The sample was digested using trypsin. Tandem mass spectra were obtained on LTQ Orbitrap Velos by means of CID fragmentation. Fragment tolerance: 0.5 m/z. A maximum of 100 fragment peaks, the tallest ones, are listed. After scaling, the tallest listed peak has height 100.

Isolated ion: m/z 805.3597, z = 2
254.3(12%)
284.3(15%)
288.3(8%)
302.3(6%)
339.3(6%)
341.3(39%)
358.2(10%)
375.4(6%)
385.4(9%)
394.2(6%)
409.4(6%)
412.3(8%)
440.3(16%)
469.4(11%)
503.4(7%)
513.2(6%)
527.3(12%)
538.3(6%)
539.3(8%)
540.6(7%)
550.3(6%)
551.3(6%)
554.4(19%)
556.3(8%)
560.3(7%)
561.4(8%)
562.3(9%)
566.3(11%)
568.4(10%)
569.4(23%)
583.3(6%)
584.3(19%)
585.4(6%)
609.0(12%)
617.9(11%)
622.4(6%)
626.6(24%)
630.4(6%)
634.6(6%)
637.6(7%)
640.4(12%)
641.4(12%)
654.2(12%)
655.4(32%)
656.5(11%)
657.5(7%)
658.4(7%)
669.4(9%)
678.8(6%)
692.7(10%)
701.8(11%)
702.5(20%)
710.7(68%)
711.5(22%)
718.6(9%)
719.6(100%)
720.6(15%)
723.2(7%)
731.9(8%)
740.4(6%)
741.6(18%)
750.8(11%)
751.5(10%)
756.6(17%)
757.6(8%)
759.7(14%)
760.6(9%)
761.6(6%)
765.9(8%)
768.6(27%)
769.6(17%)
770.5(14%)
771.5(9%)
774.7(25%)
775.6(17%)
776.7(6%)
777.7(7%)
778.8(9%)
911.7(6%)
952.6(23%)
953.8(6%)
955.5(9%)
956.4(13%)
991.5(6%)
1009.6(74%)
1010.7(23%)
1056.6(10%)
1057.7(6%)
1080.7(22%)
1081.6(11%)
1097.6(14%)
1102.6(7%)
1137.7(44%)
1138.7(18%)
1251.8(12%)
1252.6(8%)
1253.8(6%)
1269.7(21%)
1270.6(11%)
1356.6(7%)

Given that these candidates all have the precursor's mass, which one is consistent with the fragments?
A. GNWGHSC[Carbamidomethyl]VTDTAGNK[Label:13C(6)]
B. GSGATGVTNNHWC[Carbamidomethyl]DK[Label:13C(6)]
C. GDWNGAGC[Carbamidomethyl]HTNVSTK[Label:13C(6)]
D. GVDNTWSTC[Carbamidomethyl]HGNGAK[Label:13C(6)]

Final answer: C, GDWNGAGC[Carbamidomethyl]HTNVSTK[Label:13C(6)]. Matched b and y ions per candidate: 5 for A, 5 for B, 22 for C and 6 for D.

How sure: very strong, 99%
What each peak is:
- 254.3: y2
- 341.3: y3
- 440.3: y4
- 554.4: y5
- 655.4: y6
- 952.6: y8
- 1009.6: y9
- 1080.7: y10
- 1137.7: y11
- 569.4: y11++
- 1251.8: y12
- 719.6: y13++
- 955.5: b9
- 1056.6: b10
- 1269.7: b12
- 1356.6: b13
- 991.5: y9-H2O
- 710.7: y13-H2O++
- 513.2: b5-NH3
- 583.3: b6-H2O
- 584.3: b6-NH3
- 640.4: b7-H2O
- 630.4: a7
- 585.4: b6-NH3 iso1
- 656.5: y6 iso1
- 953.8: y8 iso1
- 1010.7: y9 iso1
- 1057.7: b10 iso1
- 1081.6: y10 iso1
- 1138.7: y11 iso1
- 1252.6: y12 iso1
- 1270.6: b12 iso1